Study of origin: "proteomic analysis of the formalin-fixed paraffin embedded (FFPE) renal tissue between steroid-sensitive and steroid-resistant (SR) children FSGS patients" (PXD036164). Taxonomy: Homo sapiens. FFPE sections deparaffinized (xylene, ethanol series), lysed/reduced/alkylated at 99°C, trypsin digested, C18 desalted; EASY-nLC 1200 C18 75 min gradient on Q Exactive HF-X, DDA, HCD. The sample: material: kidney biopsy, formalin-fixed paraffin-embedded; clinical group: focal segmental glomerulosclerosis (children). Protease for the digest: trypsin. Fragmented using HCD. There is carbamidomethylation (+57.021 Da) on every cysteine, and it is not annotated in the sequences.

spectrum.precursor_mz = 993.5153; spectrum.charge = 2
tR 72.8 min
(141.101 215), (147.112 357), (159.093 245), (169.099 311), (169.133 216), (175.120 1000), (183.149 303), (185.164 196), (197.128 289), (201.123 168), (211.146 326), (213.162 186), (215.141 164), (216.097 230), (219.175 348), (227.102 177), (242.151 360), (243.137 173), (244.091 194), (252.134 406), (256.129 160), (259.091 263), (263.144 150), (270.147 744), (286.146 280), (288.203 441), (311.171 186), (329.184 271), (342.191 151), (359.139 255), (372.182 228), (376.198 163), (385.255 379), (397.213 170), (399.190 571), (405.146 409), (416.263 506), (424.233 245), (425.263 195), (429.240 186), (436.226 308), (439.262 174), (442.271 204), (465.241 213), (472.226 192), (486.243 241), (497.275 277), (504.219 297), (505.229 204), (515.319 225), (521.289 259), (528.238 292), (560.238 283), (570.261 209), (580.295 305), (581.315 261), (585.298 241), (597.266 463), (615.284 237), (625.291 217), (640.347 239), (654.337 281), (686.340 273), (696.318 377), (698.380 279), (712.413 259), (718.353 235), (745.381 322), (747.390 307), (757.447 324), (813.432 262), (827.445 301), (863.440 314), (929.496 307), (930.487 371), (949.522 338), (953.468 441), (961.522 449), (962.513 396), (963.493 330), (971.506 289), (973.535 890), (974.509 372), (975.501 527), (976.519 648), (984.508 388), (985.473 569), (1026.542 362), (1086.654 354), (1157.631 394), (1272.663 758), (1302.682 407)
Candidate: [Formyl]-QLEESVDALSEELVQLR
Estimated probability: 90%
Modified residues: formylation on the N-terminus | Calculated mass: 1984.9953 Da | Error: +10.4 ppm | Share of listed intensity explained: 24% | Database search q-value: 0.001 | Protein's organism: Homo sapiens | Precursor neutral mass: 1985.016 Da
Ions assigned: y1 at 175.120 | a2 at 242.151 | b2-H2O at 252.134 | b2 at 270.147 | y2 at 288.203 | b3 at 399.190 | y3 at 416.263 | b4 at 528.238 | b6-H2O at 696.318 | y6 at 757.447 | y8 at 973.535 | p-H2O²⁺ at 984.508 | y11 at 1272.663